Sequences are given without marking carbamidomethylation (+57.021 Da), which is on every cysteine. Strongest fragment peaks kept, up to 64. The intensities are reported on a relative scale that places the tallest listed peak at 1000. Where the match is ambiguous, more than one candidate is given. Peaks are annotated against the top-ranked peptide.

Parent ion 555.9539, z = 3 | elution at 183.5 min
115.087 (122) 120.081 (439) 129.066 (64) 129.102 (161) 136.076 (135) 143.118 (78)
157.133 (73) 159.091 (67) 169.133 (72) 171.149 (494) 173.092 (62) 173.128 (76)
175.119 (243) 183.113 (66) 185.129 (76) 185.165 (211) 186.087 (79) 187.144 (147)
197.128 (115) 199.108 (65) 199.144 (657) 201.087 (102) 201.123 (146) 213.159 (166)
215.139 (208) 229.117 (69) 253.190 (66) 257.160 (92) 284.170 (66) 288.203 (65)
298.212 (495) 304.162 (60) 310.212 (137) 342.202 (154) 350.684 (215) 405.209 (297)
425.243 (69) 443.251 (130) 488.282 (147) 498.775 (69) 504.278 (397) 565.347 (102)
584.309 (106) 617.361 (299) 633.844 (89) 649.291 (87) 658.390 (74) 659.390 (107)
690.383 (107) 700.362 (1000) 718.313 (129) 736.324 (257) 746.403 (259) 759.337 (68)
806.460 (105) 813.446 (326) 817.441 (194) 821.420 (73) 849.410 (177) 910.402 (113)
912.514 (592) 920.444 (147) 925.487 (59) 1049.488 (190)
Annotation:
* 120.081 = immonium F
* 175.119 = y1
* 304.162 = y2
* 342.202 = Q[+0.9840]LV internal
* 405.209 = y3
* 443.251 = Q[+0.9840]LVT internal
* 504.278 = y4
* 617.361 = y5
* 649.291 = b5
* 718.313 = b6-H2O
* 736.324 = b6
* 746.403 = y6
* 817.441 = y7
* 849.410 = b7
* 912.514 = y8-H2O
* 920.444 = b8
* 1049.488 = b9
Putative IDs: {"TRDFESLAQ[+0.9840]LVTER": "very strong, 99%"}
Chemical formula: C71H116N20O26
Calculated monoisotopic mass: 1664.8370 Da
Error: +1.7 ppm
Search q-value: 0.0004
Observed mass: 1664.840 Da
Residues the ladder does not order: T1-E5

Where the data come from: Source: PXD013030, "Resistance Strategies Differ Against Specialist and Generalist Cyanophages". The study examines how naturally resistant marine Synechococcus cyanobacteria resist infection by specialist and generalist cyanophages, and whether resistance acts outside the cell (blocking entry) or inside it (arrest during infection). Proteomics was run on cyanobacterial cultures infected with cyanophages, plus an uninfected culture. Sample details: organism: Synechococcus; treatment: cyanophage infection. Digested with trypsin. Acquisition: HCD on Q Exactive.